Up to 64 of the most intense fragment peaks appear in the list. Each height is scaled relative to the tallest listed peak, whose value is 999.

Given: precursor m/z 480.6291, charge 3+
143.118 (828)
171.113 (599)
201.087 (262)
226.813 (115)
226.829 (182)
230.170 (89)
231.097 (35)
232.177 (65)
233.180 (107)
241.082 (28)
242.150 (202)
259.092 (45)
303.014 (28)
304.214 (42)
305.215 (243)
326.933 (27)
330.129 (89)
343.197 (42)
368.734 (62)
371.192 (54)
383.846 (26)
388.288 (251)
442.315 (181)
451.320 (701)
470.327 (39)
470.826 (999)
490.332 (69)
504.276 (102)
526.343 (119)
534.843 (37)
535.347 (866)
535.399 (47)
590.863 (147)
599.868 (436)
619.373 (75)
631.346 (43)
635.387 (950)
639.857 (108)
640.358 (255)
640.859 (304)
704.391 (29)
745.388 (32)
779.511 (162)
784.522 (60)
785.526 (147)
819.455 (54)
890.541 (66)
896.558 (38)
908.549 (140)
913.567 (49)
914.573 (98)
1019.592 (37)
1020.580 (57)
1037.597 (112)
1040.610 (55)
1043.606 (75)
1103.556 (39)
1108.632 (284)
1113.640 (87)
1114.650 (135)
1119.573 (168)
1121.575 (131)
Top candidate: AVAEEGK[TMTpro]K[TMTpro] (0.99)
Modified residues: a TMTpro tag on K7 and a TMTpro tag on K8
Formula: C51[13C]14H112N12[15N]4O19
Calculated monoisotopic mass: 1438.8641 Da
Error: +1.0 ppm
Share of listed intensity explained: 64%
Backbone bonds with an ion: 6 of 7
Source protein: Disulfide interchange protein (Bd0789, Q6MPQ8)
Residues: 67-74
Taxon: Bdellovibrio bacteriovorus
Observed mass: 1438.865 Da
Peak labels:
143.118	a2+
171.113	b2+
201.087	int(AE)
231.097	int(EE-CO)
241.082	int(EE-H2O)
242.150	b3+
259.092	int(EE)
305.215	tag ion
330.129	int(AEE)
343.197	a4+
371.192	b4+
442.315	y2++
451.320	y1+
470.826	y3++
490.332	int(GK[TMTpro])
526.343	y4-H2O++
535.347	y4++
590.863	y5-H2O++
599.868	y5++
619.373	int(EGK[TMTpro])
635.387	y6++

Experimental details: Digestion of the proteins employed trypsin. The spectra were recorded on Orbitrap Fusion Lumos.